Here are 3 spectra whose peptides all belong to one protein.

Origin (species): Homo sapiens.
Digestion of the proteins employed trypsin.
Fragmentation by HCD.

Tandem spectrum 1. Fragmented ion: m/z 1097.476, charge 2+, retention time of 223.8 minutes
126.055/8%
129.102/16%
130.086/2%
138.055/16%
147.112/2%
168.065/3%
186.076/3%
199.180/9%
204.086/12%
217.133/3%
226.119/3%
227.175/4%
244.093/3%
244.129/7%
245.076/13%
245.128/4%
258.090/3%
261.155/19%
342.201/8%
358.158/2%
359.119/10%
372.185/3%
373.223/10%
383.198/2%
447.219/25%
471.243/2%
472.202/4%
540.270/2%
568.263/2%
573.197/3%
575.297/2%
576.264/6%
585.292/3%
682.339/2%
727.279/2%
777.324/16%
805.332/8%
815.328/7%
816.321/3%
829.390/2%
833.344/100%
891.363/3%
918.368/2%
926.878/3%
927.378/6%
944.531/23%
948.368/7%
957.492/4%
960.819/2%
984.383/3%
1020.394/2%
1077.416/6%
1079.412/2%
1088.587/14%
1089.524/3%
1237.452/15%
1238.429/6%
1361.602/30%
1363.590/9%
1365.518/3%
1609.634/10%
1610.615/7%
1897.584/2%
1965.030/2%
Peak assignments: 833.34 = y7; 1361.60 = b11; 447.22 = y4; 261.16 = y2; 129.10 = y1-H2O; 777.32 = PFKC(cam)ED internal; 1237.45 = y10; 245.08 = N(deam)E internal; 1609.63 = y13; 373.22 = PFK internal; 359.12 = N(deam)EN internal; 199.18 = a2; 342.20 = b3; 805.33 = y13++; 244.13 = y2-NH3; 815.33 = y7-H2O; 948.37 = y8; 927.38 = y15++ M+1; 576.26 = y5; 1077.42 = y9; 245.13 = PF internal; 227.18 = b2; 957.49 = b8; 472.20 = LN(deam)EN internal; 573.20 = PC(cam)EGE internal; 926.88 = y15++; 585.29 = b5; 816.32 = y7-NH3; 258.09 = PC(cam) internal; 1365.52 = y11; 217.13 = PF-CO internal; 372.19 = y3-H2O; 244.09 = EN internal; 984.38 = y16++; 147.11 = y1; 568.26 = b5-NH3; 682.34 = b6; 471.24 = b4; 130.09 = y1-NH3; 918.37 = y15-NH3++; 358.16 = LN(deam)E internal
Call: LLN(deam)ENPFKC(cam)EDPC(cam)EGENK 99%

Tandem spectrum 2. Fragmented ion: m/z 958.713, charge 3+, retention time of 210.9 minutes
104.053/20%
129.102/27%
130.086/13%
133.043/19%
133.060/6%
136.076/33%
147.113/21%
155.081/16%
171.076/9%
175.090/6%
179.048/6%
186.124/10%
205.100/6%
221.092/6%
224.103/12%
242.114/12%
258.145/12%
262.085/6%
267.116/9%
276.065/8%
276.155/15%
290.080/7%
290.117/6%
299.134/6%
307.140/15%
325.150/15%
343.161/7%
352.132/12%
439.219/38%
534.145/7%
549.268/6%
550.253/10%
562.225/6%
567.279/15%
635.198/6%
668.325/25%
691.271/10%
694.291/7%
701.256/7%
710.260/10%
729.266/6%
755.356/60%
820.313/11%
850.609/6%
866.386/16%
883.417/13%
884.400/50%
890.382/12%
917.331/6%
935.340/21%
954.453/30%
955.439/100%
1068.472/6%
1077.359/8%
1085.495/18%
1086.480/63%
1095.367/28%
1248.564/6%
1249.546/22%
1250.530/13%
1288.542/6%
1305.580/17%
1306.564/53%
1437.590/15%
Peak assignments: 955.44 = y8; 1086.48 = y9; 755.36 = y6; 1306.56 = y11; 884.40 = y7; 439.22 = y3; 136.08 = immonium Y; 1095.37 = b9; 129.10 = y1-H2O; 668.33 = y5; 1249.55 = y10; 935.34 = b8; 147.11 = y1; 104.05 = immonium M; 133.04 = immonium C(cam); 155.08 = PG internal; 866.39 = y7-H2O; 1437.59 = y12; 276.16 = y2; 567.28 = y4; 130.09 = y1-NH3; 258.15 = y2-H2O; 890.38 = y16++; 242.11 = PGS internal; 352.13 = MGY internal; 224.10 = PGS-H2O internal; 820.31 = b7; 691.27 = b6; 550.25 = y4-NH3; 710.26 = b13-H2O++; 186.12 = b2; 276.07 = DC(cam) internal; 1077.36 = b9-H2O; 290.08 = C(cam)E internal; 343.16 = PGST internal; 562.23 = b5; 549.27 = y4-H2O; 221.09 = GY internal; 262.09 = TC(cam) internal; 917.33 = b8-H2O; 1068.47 = y9-H2O; 290.12 = TMG internal; 1288.54 = y11-H2O
Call: GKDTC(cam)EEDC(cam)PGSTMGYMAQ(deam)STQYEK 99%

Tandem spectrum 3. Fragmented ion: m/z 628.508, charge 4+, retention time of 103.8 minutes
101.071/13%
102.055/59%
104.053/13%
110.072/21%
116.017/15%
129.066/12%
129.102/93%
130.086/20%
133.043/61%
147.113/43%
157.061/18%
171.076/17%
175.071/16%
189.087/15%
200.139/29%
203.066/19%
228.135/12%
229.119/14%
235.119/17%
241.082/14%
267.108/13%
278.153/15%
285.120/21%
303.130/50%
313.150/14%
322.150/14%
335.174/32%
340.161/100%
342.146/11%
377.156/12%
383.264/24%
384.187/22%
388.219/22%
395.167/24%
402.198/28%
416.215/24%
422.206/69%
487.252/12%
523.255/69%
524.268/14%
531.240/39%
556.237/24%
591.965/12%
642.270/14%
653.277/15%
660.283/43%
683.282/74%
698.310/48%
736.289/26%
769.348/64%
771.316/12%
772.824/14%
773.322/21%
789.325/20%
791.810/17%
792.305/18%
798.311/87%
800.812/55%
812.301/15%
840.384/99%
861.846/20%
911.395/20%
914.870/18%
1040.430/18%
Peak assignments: 129.10 = y1-H2O; 798.31 = y7; 683.28 = y6; 422.21 = y4; 523.26 = y5; 133.04 = immonium C(cam); 102.06 = immonium E; 800.81 = b13++; 660.28 = b6; 147.11 = y1; 531.24 = b5; 335.17 = y3; 200.14 = KA internal; 402.20 = b4; 736.29 = b12++; 395.17 = b7++; 384.19 = b4-H2O; 773.32 = y13-NH3++; 110.07 = immonium H; 130.09 = y1-NH3; 861.85 = y14++; 911.40 = y8; 789.33 = b7; 203.07 = b2; 1040.43 = y9; 792.31 = b13-NH3++; 914.87 = b15++; 791.81 = b13-H2O++; 171.08 = TS-H2O internal; 175.07 = a2; 653.28 = y11++; 189.09 = TS internal; 278.15 = y2; 642.27 = b6-H2O; 772.82 = y13-H2O++; 313.15 = b3-H2O; 229.12 = LD internal; 104.05 = immonium M; 267.11 = EH internal; 101.07 = immonium Q; 771.32 = b7-H2O; 342.15 = y6++
Call: SDKAEEQ(deam)C(cam)QEHQELDC(cam)TSGMK 99%

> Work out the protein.
A-kinase anchor protein 4 (AKAP4, Q5JQC9).

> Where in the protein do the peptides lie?
GKDTCEEDCPGSTMGYMAQSTQYEK (562-586), LLNENPFKCEDPCEGENK (637-654), SDKAEEQCQEHQELDCTSGMK (670-690).

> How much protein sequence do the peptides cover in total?
Coverage 7% (64/854 residues).